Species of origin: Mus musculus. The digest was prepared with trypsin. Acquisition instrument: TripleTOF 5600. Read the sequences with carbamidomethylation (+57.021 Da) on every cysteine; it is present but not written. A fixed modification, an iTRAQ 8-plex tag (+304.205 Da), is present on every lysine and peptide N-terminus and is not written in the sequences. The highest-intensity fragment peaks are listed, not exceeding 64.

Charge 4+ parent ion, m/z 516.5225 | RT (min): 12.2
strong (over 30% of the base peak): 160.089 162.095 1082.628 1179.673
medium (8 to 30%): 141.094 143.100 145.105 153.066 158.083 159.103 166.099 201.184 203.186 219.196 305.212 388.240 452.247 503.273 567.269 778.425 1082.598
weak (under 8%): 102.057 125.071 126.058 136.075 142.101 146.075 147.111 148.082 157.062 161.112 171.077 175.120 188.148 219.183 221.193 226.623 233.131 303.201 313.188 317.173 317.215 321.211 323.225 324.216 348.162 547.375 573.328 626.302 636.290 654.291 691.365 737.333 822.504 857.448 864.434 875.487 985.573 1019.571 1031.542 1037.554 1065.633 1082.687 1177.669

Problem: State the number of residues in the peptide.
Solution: A total of 12 residues.

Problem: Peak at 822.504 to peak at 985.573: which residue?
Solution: It works out to 163.069, which fits tyrosine (Y) (residue mass 163.063).

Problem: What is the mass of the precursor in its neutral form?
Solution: 2062.061 Da, i.e. (m/z − 1.00728) × 4.

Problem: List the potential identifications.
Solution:
* M[Oxidation]DSTEPPYSQKR (99%)

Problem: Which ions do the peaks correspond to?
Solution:
136.08 immonium Y
175.12 y1
305.21 intact tag
452.25 b1
503.27 b2-CH4SO
567.27 b2
626.30 a3
636.29 b3-H2O
737.33 b4-H2O
822.50 y4
985.57 y5
1082.63 y6
1179.67 y7

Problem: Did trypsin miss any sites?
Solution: Missed after K11; count 1.

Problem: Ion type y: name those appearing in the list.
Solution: y1, y4, y5, y6 and y7.

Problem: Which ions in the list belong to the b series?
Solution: b1 and b2.

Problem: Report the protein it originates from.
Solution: Elongation factor 1-alpha 1 (Eef1a1, P10126), residues 155 to 166.